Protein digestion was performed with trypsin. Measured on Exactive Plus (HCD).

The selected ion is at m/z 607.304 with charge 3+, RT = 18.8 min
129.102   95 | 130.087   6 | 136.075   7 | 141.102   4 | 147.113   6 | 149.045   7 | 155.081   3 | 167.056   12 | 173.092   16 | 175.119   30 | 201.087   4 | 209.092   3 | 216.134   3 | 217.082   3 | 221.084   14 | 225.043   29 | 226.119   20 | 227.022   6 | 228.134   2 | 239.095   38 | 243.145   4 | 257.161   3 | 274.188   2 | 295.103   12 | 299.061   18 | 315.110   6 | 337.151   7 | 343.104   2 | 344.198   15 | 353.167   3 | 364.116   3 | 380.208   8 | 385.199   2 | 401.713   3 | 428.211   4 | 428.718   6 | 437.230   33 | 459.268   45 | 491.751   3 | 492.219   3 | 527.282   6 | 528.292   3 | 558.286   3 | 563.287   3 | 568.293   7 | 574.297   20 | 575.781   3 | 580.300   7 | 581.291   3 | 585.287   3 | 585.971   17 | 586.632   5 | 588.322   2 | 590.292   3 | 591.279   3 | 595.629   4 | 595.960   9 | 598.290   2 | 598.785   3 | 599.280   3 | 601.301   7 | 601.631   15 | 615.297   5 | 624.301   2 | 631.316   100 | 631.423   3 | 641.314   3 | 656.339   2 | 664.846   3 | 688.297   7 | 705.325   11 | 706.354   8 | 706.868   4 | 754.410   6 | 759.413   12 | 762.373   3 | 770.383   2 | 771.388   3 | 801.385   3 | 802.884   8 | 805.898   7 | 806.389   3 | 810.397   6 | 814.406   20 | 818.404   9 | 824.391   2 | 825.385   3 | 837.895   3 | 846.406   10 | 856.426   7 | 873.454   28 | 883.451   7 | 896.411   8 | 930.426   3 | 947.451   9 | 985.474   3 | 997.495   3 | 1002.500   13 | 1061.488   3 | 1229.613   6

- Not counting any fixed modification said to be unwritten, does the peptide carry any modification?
  Yes, it bears oxidation on M4.

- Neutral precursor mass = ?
  It comes to 1818.890 Da, via (m/z − 1.00728) × 3.

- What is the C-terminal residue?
  Arginine, R.

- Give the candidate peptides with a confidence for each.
  KSEM[Oxidation]VNLENKGDGQVR, 99%

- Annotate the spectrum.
  173.092 (b(3)(2+)); 175.119 (y(1)); 216.134 (b(2)); 217.082 (int SE); 228.134 (int NL); 243.145 (int NK); 257.161 (y(2)-17); 274.188 (y(2)); 353.167 (b(6)(2+)); 364.116 (int SEM[Oxidation]); 380.208 (y(7)(2+)); 428.211 (b(4)-64); 428.718 (y(8)-17(2+)); 437.230 (y(8)(2+)); 459.268 (y(4)); 492.219 (b(4)); 527.282 (b(5)-64); 558.286 (y(10)(2+)); 563.287 (a(5)); 574.297 (y(5)); 585.971 (precursor-64(3+)); 591.279 (b(5)); 601.301 (precursor-18(3+)); 601.631 (precursor-17(3+)); 615.297 (b(11)-17(2+)); 631.316 (y(6)); 656.339 (y(12)-17(2+)); 664.846 (y(12)(2+)); 688.297 (b(6)-17); 705.325 (b(6)); 754.410 (b(7)-64); 759.413 (y(7)); 801.385 (b(7)-17); 802.884 (y(14)(2+)); 814.406 (b(15)-18(2+)); 818.404 (b(7)); 837.895 (y(15)-17(2+)); 846.406 (y(15)(2+)); 856.426 (y(8)-17); 873.454 (y(8)); 883.451 (b(8)-64); 930.426 (b(8)-17); 947.451 (b(8)); 985.474 (y(9)-17); 997.495 (b(9)-64); 1002.500 (y(9)); 1061.488 (b(9)); 1229.613 (y(11))

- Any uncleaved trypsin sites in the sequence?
  Yes; the enzyme missed 2, after K1 and K10.

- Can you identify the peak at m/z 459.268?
  The signal at m/z 459.268 corresponds to y(4), namely the last 4 residues (GQVR), charge 1+.